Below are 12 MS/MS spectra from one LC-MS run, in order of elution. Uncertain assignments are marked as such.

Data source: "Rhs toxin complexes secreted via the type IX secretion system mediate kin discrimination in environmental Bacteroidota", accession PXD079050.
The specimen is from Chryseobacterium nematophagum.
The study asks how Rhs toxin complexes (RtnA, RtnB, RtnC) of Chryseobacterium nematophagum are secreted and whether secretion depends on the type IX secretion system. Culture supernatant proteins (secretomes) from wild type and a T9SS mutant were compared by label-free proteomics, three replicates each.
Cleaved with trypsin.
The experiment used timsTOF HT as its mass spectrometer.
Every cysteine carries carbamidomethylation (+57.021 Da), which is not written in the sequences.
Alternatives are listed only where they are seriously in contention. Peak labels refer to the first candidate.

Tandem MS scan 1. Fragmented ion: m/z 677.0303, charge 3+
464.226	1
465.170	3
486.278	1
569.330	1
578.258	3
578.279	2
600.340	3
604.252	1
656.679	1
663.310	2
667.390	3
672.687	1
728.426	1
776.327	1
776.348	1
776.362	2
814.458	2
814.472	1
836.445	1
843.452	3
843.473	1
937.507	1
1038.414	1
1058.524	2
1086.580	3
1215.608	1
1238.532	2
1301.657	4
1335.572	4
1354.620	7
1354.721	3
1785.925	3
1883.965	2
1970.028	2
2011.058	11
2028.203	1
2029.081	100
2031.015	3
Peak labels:
m/z 600.340: y5
m/z 728.426: y6 +K
m/z 843.452: y7 +N(deam)
m/z 486.278: y8++ +K
m/z 1086.580: y9 +N(deam)
m/z 1215.608: y10 +E
m/z 667.390: b6
m/z 814.458: b7 +F
m/z 1058.524: b9 +EN(deam)
m/z 1301.657: b11 +KN(deam)
m/z 836.445: b14++ +KIE
m/z 1785.925: b15 +N
m/z 2029.081: precursor
ID: RPTVNVFEN(deam)KN(deam)KIENPK (90%)

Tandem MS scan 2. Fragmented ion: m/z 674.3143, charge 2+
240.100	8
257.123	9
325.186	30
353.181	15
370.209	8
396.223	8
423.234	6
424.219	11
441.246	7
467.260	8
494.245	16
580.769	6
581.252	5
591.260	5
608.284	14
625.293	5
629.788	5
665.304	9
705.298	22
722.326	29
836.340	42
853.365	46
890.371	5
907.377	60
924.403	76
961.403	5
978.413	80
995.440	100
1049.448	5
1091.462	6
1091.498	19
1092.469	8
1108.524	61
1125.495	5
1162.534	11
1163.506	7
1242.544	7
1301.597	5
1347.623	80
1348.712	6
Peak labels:
m/z 608.284: y5
m/z 722.326: y6 +N
m/z 853.365: y7 +M
m/z 924.403: y8 +A
m/z 995.440: y9 +A
m/z 1108.524: y10 +L
m/z 240.100: b3 +AN(-nh3)A
m/z 353.181: b4 +L
m/z 424.219: b5 +A
m/z 591.260: y5-NH3
m/z 705.298: y6-NH3
m/z 836.340: y7-NH3
m/z 907.377: y8-NH3
m/z 978.413: y9-NH3
m/z 1091.498: y10-NH3
m/z 1162.534: y11-NH3
m/z 629.788: y12-H2O++
m/z 325.186: a4
m/z 396.223: a5
m/z 665.304: precursor-H2O++
m/z 1347.623: precursor
ID: AN(-nh3)ALAAMNNSMTR (40%); or ANALAAMN(-nh3)NSMTR (10%); or anything else (50%)
These differ only in where the modification sits.

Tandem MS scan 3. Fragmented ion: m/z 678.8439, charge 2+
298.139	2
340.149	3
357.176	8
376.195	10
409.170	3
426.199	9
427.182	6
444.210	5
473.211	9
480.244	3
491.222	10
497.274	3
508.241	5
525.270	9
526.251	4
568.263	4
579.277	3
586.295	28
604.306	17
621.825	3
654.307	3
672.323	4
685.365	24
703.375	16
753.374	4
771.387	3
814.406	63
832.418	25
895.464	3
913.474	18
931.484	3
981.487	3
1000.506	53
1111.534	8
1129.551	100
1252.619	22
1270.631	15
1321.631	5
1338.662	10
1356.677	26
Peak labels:
m/z 376.195: y4
m/z 473.211: y5 +D(-h2o)
m/z 586.295: y6 +I
m/z 685.365: y7 +V
m/z 814.406: y8 +E
m/z 913.474: y9 +V
m/z 1000.506: y10 +S
m/z 1129.551: y11 +E
m/z 621.825: y12++ +I
m/z 357.176: b3 +NIE
m/z 444.210: b4 +S
m/z 672.323: b6 +VE
m/z 771.387: b7 +V
m/z 981.487: b9 +ID(-h2o)
m/z 895.464: y9-H2O
m/z 1111.534: y11-H2O
m/z 340.149: b3-NH3
m/z 426.199: b4-H2O
m/z 427.182: b4-NH3
m/z 525.270: b5-H2O
m/z 526.251: b5-NH3
m/z 654.307: b6-H2O
m/z 753.374: b7-H2O
m/z 1356.677: precursor
ID: NIESVEVID(-h2o)GSGR (70%); or NIESVE(-h2o)VIDGSGR (10%); or anything else (20%)
These differ only in where the modification sits.

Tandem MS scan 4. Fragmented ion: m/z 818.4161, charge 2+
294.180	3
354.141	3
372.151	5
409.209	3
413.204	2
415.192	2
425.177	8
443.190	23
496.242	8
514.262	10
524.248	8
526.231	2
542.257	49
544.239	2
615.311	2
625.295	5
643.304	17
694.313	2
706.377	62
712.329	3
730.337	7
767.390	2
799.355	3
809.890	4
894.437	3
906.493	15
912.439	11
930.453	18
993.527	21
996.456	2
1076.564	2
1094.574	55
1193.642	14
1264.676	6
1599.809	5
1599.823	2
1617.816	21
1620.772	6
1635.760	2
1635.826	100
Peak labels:
m/z 294.180: y2 +FK
m/z 409.209: y3 +D
m/z 496.242: y4 +S
m/z 706.377: y6 +PL
m/z 906.493: y8 +SI
m/z 993.527: y9 +S
m/z 1094.574: y10 +T
m/z 1193.642: y11 +V
m/z 1264.676: y12 +A
m/z 372.151: b5
m/z 443.190: b6 +A
m/z 542.257: b7 +V
m/z 643.304: b8 +T
m/z 730.337: b9 +S
m/z 930.453: b11 +SI
m/z 1076.564: y10-H2O
m/z 354.141: b5-H2O
m/z 425.177: b6-H2O
m/z 524.248: b7-H2O
m/z 625.295: b8-H2O
m/z 712.329: b9-H2O
m/z 799.355: b10-H2O
m/z 912.439: b11-H2O
m/z 415.192: a6
m/z 514.262: a7
m/z 615.311: a8
m/z 1635.826: precursor
m/z 413.204: internal PLSD
ID: GT(-h2o)SGSAVTSSIPLSDFK (45%); or GTS(-h2o)GSAVTSSIPLSDFK (20%); or GTSGS(-h2o)AVTSSIPLSDFK (20%)
These differ only in where the modification sits.

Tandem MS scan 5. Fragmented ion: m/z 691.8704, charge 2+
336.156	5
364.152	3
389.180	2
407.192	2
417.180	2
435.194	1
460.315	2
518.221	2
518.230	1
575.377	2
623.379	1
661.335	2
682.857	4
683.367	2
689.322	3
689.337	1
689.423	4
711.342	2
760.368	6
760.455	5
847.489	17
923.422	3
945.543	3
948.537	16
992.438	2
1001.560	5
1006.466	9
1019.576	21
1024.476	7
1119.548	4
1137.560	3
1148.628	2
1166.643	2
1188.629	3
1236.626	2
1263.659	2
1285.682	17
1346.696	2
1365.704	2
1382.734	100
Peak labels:
m/z 575.377: y5
m/z 689.423: y6 +N
m/z 760.455: y7 +A
m/z 847.489: y8 +S
m/z 948.537: y9 +T
m/z 1019.576: y10 +A
m/z 1166.643: y11 +F
m/z 364.152: b3 +TN(deam)F
m/z 1001.560: y10-H2O
m/z 1148.628: y11-H2O
m/z 1263.659: y12-H2O
m/z 417.180: b4-H2O
m/z 518.221: b5-H2O
m/z 992.438: b10-H2O
m/z 336.156: a3
m/z 682.857: precursor-H2O++
m/z 407.192: internal FATS
ID: TN(deam)FATSANTTLLK (90%)

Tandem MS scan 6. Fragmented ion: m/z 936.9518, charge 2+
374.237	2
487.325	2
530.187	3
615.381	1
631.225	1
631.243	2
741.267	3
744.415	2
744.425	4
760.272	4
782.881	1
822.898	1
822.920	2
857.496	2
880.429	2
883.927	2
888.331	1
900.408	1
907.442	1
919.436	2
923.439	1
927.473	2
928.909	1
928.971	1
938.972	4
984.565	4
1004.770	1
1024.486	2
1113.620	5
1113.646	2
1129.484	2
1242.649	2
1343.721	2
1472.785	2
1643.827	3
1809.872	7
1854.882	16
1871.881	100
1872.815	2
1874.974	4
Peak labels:
m/z 374.237: y3 +NIK
m/z 487.325: y4 +L
m/z 615.381: y5 +Q
m/z 744.425: y6 +Q(deam)
m/z 857.496: y7 +L
m/z 1113.620: y10 +QGA
m/z 1242.649: y11 +E
m/z 1343.721: y12 +T
m/z 1643.827: y15 +N(deam)GQ
m/z 530.187: b5
m/z 631.225: b6 +T
m/z 760.272: b7 +E
m/z 888.331: b8 +Q
m/z 1129.484: b11 +GAL
ID: NDN(deam)GQTEQGALQ(deam)QLNIK (75%); or NDNGQ(deam)TEQGALQ(deam)QLNIK (15%)
These differ only in where the modification sits.

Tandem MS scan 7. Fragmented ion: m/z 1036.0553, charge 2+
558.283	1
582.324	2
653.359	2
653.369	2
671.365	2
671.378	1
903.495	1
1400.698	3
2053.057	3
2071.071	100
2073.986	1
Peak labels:
m/z 903.495: y8
m/z 558.283: b6
m/z 671.378: b7 +I
m/z 653.359: b7-H2O
ID: TGQLASIPIGDNGRN(deam)SIEVK at M+1 (35%); or TGQLASIPIGDNGRNSIEVK at M+2 (15%); or TGQLASIPIGDN(deam)GRNSIEVK at M+1 (10%); or anything else (40%)
Deamidation and a 13C precursor both add about 1 Da.

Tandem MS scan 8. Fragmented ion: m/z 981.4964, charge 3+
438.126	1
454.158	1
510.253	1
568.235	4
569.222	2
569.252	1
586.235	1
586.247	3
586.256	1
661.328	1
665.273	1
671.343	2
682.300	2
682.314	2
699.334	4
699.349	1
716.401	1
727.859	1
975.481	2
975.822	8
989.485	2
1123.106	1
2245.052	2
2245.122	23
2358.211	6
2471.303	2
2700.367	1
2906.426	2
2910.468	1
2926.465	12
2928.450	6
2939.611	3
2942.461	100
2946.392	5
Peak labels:
m/z 661.328: y6
m/z 989.485: y17++
m/z 2245.122: y20 +PGI
m/z 2358.211: y21 +I
m/z 2471.303: y22 +L
m/z 2700.367: y24 +N(deam)N
m/z 568.235: b5-NH3
m/z 975.481: precursor-H2O+++
m/z 975.822: precursor-NH3+++
m/z 2942.461: precursor
ID: QNN(deam)NLIPGIATLYPHKYDIDANNQSK (20%); or QNNN(deam)LIPGIATLYPHKYDIDANNQSK (15%); or QN(deam)NNLIPGIATLYPHKYDIDANNQSK (15%); or anything else (50%)
These differ only in where the modification sits.

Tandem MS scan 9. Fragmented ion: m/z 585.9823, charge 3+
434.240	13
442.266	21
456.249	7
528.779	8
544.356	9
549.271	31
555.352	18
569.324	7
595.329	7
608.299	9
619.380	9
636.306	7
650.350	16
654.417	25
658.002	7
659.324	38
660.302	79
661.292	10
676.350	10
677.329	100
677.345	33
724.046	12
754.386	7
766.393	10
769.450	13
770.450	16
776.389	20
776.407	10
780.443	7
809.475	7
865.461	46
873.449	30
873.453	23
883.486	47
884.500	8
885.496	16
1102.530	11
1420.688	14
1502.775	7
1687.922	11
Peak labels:
m/z 434.240: y4
m/z 549.271: y5 +N(deam)
m/z 677.329: y6 +Q
m/z 776.389: y7 +V
m/z 873.449: y8 +P
m/z 1102.530: y10 +DN
m/z 442.266: b4
m/z 555.352: b5 +I
m/z 654.417: b6 +V
m/z 769.450: b7 +D
m/z 883.486: b8 +N
m/z 660.302: y6-NH3
ID: LSLQIVDNPVQN(deam)GMVK (98%)

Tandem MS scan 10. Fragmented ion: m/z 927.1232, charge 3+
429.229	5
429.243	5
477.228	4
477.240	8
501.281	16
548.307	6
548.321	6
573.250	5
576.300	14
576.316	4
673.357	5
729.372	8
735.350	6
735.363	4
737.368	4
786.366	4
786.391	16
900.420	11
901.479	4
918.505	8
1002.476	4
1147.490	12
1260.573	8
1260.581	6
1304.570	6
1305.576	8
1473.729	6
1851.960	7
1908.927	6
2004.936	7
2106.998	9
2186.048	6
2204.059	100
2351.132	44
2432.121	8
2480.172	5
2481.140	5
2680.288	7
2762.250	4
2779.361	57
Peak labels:
m/z 2106.998: y17
m/z 2204.059: y18 +P
m/z 2351.132: y19 +F
m/z 2480.172: y20 +E
m/z 2680.288: y22 +SL
m/z 576.300: b5
m/z 673.357: b6 +P
m/z 2186.048: y18-H2O
m/z 548.307: a5
m/z 2779.361: precursor
m/z 786.391: internal PIHQYF
ID: VSLEFPPTPIHQYFN(deam)GIDHFYTR (35%); or VSLEFPPTPIHQ(deam)YFNGIDHFYTR (20%); or anything else (45%)
These differ only in where the modification sits.

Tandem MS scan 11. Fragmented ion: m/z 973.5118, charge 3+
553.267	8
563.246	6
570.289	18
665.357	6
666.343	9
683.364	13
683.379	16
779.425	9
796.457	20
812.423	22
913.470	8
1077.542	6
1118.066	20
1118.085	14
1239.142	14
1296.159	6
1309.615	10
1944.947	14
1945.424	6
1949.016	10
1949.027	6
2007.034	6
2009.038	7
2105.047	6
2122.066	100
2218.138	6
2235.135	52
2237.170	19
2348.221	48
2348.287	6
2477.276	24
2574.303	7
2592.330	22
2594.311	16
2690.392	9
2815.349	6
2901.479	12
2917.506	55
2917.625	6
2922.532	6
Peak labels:
m/z 2007.034: y18
m/z 2122.066: y19 +N(deam)
m/z 2235.135: y20 +I
m/z 1118.085: y20++
m/z 2348.221: y21 +L
m/z 2477.276: y22 +E
m/z 1239.142: y22++
m/z 1296.159: y23++ +N
m/z 2690.392: y24 +V
m/z 570.289: b5
m/z 683.379: b6 +L
m/z 796.457: b7 +I
m/z 2105.047: y19-NH3
m/z 2218.138: y20-NH3
m/z 2574.303: y23-NH3
m/z 553.267: b5-NH3
m/z 665.357: b6-H2O
m/z 666.343: b6-NH3
m/z 779.425: b7-NH3
m/z 2917.506: precursor
ID: LNVNELIN(deam)GNYLISLDLDNGQKVTEK at M+1 (90%)

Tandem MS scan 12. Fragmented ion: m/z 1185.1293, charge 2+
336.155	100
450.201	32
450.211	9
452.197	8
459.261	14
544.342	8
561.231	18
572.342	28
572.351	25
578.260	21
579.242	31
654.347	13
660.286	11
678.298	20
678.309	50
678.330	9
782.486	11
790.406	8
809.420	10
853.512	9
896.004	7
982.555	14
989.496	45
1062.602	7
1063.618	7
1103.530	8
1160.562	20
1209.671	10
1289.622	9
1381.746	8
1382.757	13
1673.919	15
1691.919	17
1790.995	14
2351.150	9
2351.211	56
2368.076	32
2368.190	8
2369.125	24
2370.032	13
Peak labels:
m/z 336.155: y3 +PGY
m/z 450.201: y4 +N
m/z 579.242: y5 +Q(deam)
m/z 678.309: y6 +V
m/z 989.496: y9 +PTI
m/z 1103.530: y10 +N
m/z 1160.562: y11 +G
m/z 459.261: b4
m/z 572.342: b5 +I
m/z 782.486: b7 +PL
m/z 853.512: b8 +A
m/z 982.555: b9 +E
m/z 1209.671: b11 +VQ
m/z 1691.919: b16
m/z 1790.995: b17 +V
m/z 1063.618: b10-H2O
m/z 1673.919: b16-H2O
m/z 654.347: internal PTIVQ(deam)N
ID: FTLPIPLAEVQGNPTIVQ(deam)NPGY (85%); or FTLPIPLAEVQGNPTIVQN(deam)PGY (10%)
These differ only in where the modification sits.